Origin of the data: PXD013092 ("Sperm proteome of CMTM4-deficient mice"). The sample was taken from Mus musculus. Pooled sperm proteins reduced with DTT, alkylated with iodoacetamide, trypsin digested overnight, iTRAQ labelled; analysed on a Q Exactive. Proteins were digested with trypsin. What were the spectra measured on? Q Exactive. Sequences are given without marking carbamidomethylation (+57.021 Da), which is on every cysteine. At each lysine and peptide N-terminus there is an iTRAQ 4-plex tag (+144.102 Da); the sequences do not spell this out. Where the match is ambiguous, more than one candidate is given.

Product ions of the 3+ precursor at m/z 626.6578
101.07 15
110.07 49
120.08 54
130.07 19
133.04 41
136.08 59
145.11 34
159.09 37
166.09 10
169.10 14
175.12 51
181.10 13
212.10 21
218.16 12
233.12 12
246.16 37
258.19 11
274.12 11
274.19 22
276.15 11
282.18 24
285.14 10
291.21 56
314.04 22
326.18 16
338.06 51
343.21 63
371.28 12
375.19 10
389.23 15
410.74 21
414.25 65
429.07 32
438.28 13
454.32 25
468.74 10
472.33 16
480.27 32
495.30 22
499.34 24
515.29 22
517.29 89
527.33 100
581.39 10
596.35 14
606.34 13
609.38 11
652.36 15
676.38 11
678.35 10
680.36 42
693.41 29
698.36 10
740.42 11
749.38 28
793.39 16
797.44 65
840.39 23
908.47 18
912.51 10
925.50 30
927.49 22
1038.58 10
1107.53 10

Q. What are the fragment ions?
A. 175.12: y1, 246.16: y2, 343.21: y3, 480.27: y4, 740.42: y6, 797.44: y7, 925.50: y8, 1038.58: y9, 276.15: b1, 389.23: b2, 517.29: b3, 680.36: b4, 840.39: b5, 326.18: y3-NH3, 908.47: y8-NH3, 652.36: a4, 169.10: int. PA, 285.14: int. FH, 101.07: immonium Q, 110.07: immonium H, 120.08: immonium F, 133.04: immonium C(cam), 136.08: immonium Y, 145.11: intact tag

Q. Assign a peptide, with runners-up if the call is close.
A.
1. MLQYCLQGLFHPAR - 99%

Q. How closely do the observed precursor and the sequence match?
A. Computed m/z 626.6593, giving -2.5 ppm error.

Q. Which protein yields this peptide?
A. Splicing factor 3B subunit 1 (Sf3b1, Q99NB9), residues 1246 to 1259.

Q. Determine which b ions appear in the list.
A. b1, b2, b3, b4 and b5.